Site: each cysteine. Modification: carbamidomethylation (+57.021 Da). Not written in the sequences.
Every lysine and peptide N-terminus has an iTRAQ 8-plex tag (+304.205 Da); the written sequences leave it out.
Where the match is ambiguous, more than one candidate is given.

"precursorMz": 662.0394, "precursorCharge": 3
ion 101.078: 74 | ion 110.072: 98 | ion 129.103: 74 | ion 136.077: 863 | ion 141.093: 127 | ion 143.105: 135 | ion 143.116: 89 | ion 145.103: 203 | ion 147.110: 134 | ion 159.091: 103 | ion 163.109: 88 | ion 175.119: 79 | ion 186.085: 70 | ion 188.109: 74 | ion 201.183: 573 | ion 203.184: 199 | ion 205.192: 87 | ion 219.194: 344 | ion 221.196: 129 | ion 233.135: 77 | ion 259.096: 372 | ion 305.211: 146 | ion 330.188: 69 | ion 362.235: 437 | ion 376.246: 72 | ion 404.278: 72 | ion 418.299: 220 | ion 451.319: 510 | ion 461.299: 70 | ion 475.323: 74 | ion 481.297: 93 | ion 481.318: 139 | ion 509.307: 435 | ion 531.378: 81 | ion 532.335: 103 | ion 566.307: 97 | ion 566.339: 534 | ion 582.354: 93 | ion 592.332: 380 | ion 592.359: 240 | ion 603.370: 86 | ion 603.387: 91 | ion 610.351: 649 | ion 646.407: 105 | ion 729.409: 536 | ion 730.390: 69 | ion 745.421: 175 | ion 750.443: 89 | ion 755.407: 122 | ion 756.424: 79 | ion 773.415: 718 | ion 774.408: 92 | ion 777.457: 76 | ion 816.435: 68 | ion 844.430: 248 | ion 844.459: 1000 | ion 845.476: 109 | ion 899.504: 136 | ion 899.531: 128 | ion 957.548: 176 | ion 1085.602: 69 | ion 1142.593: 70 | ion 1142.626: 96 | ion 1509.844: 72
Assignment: GFTYALQGIYDK
Assignment confidence: 0.99
PTMs: only the fixed ones
Calculated mass: 1983.0927 Da
Precursor mass error: +1.9 ppm
Matched intensity: 55%
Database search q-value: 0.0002
Species: Arachis hypogaea
Interpreted peaks: [(451.319, "y1"), (566.339, "y2"), (729.409, "y3"), (899.504, "y5"), (362.235, "b1"), (509.307, "b2"), (610.351, "b3"), (773.415, "b4"), (844.459, "b5"), (957.548, "b6"), (1085.602, "b7"), (1142.626, "b8"), (592.332, "b3-H2O"), (755.407, "b4-H2O"), (582.354, "a3"), (745.421, "a4"), (136.077, "imm(Y)"), (305.211, "tag ion")]

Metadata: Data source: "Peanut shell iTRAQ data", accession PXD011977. The analysed material came from Arachis hypogaea. Sample details: run type: fraction series; material: shell; extract: high-pH reversed-phase peptide fraction; itraq channels: mixed treatment conditions. The sample was digested using trypsin. Data acquired on TripleTOF 5600.